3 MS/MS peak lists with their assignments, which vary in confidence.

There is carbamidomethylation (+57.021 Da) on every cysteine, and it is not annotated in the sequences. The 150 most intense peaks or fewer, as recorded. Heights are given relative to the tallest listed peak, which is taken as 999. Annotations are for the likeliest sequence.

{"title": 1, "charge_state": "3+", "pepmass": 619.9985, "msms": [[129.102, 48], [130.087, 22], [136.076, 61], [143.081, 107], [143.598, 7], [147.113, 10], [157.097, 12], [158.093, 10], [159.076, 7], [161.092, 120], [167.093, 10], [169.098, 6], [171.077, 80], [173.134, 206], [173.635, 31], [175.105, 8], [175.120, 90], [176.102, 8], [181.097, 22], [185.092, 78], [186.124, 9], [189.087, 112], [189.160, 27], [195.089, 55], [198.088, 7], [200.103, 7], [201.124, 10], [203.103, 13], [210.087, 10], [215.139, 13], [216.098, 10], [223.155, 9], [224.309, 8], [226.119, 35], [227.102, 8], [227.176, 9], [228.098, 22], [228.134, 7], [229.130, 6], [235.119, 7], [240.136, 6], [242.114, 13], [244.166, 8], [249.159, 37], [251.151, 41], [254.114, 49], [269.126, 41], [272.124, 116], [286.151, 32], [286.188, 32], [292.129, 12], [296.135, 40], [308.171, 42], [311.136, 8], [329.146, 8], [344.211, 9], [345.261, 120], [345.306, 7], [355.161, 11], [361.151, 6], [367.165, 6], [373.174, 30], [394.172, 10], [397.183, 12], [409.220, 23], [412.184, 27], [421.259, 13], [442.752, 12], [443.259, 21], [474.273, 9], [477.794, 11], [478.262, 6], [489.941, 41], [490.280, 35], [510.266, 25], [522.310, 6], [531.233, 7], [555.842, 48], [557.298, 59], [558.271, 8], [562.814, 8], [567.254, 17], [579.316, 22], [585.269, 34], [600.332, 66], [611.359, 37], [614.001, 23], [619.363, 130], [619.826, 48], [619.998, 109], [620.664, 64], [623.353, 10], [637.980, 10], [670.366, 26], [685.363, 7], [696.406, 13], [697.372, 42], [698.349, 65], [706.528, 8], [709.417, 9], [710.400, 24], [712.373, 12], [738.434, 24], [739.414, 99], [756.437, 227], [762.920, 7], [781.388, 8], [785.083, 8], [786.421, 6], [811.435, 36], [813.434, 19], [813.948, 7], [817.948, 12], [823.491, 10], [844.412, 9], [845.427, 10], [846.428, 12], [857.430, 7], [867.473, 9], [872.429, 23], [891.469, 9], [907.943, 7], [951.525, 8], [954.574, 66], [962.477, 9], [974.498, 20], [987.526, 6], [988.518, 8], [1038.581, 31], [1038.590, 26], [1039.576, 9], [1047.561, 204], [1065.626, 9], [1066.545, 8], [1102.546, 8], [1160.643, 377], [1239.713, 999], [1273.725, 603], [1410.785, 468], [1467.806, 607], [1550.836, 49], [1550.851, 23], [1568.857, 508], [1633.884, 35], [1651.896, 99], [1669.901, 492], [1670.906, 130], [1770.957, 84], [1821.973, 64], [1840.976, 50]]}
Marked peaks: no assignments
Shortlist: unassigned
Neutral mass: 1856.974 Da

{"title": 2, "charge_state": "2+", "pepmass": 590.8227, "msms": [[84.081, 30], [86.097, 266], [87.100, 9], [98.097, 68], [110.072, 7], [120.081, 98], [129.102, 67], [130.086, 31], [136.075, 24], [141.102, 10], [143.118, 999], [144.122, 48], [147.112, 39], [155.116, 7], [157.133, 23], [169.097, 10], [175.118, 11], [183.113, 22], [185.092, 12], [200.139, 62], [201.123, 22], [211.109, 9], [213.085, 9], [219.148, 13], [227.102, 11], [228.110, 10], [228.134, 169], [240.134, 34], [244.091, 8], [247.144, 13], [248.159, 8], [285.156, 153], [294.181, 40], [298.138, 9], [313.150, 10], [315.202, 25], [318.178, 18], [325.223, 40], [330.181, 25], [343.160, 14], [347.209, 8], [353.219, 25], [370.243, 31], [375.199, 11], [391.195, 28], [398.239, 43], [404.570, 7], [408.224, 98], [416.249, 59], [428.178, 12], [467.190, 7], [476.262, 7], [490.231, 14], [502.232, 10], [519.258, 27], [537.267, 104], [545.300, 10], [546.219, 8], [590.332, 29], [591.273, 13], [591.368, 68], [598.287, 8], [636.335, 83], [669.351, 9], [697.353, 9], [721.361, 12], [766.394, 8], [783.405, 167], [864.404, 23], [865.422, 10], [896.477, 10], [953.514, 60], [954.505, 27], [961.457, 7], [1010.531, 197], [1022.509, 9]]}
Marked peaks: no assignments
Shortlist: not identified
Neutral mass: 1179.631 Da

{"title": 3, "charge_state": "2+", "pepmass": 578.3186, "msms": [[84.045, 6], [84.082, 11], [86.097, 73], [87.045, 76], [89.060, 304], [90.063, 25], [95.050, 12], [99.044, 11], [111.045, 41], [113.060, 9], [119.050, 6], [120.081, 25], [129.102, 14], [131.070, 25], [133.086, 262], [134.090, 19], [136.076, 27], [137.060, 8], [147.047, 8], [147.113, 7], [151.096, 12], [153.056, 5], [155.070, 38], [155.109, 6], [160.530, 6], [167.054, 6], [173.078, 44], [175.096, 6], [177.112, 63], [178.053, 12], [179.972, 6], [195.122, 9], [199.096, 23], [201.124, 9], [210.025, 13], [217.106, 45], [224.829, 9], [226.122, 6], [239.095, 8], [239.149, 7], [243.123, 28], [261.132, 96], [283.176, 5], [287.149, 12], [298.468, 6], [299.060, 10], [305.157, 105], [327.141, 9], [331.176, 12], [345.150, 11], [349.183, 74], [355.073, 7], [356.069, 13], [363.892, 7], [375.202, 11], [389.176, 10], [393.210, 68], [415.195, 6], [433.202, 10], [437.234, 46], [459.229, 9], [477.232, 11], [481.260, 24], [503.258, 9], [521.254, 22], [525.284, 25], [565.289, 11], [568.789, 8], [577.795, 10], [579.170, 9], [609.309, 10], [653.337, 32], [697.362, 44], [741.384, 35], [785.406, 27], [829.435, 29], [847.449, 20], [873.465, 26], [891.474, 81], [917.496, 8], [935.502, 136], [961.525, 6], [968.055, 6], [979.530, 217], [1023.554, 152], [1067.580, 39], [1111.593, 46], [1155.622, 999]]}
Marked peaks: no assignments
Shortlist: unidentified
Neutral mass: 1154.623 Da

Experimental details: The biological material was derived from Verticillium dahliae JR2. The study tests whether the clock proteins Frq and Frh of the plant pathogenic fungus Verticillium dahliae form a complex, and whether this depends on arginine 806 of Frh. GFP pull-downs from strains expressing Frh-GFP or Frh(R806H)-GFP were compared with a wild-type control carrying free GFP, in three biological replicates. Digestion of the proteins employed trypsin. MS instrument: Q Exactive HF. Fragment m/z values are singly charged equivalents where a charge could be assigned, and as recorded otherwise.